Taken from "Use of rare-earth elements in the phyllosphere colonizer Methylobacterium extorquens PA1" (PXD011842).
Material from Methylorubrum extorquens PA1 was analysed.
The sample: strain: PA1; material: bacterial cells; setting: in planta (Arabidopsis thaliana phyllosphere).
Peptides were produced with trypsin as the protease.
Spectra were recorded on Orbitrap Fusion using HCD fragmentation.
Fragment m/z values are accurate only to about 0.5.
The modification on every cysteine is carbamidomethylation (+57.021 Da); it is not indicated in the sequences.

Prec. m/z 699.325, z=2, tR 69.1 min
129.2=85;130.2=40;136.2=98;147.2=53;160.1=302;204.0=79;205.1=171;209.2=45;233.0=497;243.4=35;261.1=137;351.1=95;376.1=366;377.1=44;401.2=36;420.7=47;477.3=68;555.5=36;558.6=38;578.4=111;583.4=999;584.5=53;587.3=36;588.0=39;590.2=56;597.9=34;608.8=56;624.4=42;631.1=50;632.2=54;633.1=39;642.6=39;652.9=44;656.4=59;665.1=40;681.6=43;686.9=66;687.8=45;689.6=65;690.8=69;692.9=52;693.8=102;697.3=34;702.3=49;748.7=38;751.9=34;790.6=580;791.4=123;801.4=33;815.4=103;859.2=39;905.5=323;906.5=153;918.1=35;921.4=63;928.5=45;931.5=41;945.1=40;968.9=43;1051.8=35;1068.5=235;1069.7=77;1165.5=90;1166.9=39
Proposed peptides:
- MTPYDPDNIFGK | 99%
Mods: none | Formula: C63H92N14O20S | Theoretical neutral mass: 1396.6333 Da | Matched intensity: 57% | Backbone bonds with an ion: 8 of 11 | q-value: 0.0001 | Neutral mass: 1396.635 Da
Fragment assignments:
| m/z | ion |
|---|---|
| 583.4 | y10++ |
| 790.6 | y7+ |
| 233.0 | b2+ |
| 905.5 | y8+ |
| 1068.5 | y9+ |
| 205.1 | a2+ |
| 906.5 | y8+ isotope |
| 791.4 | y7+ isotope |
| 578.4 | y5+ |
| 136.2 | Y immonium |
| 351.1 | y3+ |
| 1165.5 | y10+ |
| 129.2 | y1-H2O+ |
| 204.0 | y2+ |
| 1069.7 | y9+ isotope |
| 590.2 | b5-H2O+ |
| 147.2 | y1+ |